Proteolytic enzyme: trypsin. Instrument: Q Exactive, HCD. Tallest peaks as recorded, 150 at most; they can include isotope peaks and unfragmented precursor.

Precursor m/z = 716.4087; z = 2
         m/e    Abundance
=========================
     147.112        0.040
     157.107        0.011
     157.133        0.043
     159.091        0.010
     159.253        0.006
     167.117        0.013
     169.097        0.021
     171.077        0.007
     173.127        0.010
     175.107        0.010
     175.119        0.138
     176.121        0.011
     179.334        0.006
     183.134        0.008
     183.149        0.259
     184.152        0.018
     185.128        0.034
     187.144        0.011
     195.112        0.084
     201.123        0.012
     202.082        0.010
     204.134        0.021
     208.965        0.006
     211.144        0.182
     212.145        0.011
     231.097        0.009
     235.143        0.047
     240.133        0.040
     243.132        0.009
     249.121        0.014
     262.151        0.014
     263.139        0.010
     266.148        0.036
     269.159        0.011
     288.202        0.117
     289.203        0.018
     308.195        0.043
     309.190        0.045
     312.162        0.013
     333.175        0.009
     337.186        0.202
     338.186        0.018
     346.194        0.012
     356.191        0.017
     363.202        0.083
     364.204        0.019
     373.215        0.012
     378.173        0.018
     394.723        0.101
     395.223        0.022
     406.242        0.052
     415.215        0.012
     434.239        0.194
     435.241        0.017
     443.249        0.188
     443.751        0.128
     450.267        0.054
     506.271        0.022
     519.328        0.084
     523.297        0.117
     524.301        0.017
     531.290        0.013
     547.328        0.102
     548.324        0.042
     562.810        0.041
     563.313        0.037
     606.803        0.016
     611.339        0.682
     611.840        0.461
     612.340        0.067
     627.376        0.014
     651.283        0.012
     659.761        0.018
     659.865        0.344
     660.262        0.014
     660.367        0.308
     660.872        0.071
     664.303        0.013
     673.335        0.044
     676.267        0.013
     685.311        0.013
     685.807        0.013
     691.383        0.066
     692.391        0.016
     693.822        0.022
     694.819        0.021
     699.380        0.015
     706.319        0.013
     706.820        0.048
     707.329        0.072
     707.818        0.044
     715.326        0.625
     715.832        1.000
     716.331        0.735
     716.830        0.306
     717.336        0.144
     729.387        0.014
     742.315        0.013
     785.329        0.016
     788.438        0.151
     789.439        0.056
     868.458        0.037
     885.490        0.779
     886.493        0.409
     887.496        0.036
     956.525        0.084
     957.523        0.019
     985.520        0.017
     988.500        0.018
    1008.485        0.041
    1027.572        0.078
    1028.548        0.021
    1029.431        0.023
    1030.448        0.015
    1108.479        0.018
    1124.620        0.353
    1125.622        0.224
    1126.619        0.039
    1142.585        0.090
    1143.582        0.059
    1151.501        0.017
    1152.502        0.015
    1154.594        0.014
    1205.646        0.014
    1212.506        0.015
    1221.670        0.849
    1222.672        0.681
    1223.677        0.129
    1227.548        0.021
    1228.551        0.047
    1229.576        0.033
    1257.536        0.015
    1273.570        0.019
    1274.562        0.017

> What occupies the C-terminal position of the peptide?
That is arginine (R).

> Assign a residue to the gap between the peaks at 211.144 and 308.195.
Observed 97.051, residue mass 97.053, matched to proline (P).

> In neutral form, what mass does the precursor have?
Neutral mass: 1430.803 Da; formula: (m/z − 1.00728) × 2.

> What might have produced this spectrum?
LPPPAAPPPAPPPGR (confidence 99%)

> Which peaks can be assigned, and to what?
175.119,y1
523.297,y5
691.383,y7
346.194,y7²⁺
788.438,y8
394.723,y8²⁺
885.490,y9
443.249,y9²⁺
956.525,y10
1027.572,y11
1124.620,y12
562.810,y12²⁺
1221.670,y13
611.339,y13²⁺
659.865,y14²⁺
211.144,b2
308.195,b3
547.328,b6
157.107,y1-H2O
312.162,y3-NH3
506.271,y5-NH3
868.458,y9-NH3
183.149,a2
519.328,a6
167.117,internal-PP-CO
169.097,internal-PA
195.112,internal-PP
240.133,internal-PAA
266.148,internal-PPA
337.186,internal-PPAA
363.202,internal-PPPA
434.239,internal-PPPAA
531.290,internal-PPPAAP
176.121,y1 M+1
184.152,a2 M+1
212.145,b2 M+1
338.186,internal-PPAA M+1
364.204,internal-PPPA M+1
395.223,y8²⁺ M+1
435.241,internal-PPPAA M+1
443.751,y9²⁺ M+1
524.301,y5 M+1
563.313,y12²⁺ M+1
611.840,y13²⁺ M+1
612.340,y13²⁺ M+2
660.367,y14²⁺ M+1
660.872,y14²⁺ M+2
692.391,y7 M+1
789.439,y8 M+1
886.493,y9 M+1
887.496,y9 M+2
957.523,y10 M+1
1125.622,y12 M+1
1126.619,y12 M+2
1222.672,y13 M+1
1223.677,y13 M+2

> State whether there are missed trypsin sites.
Missed cleavages: none.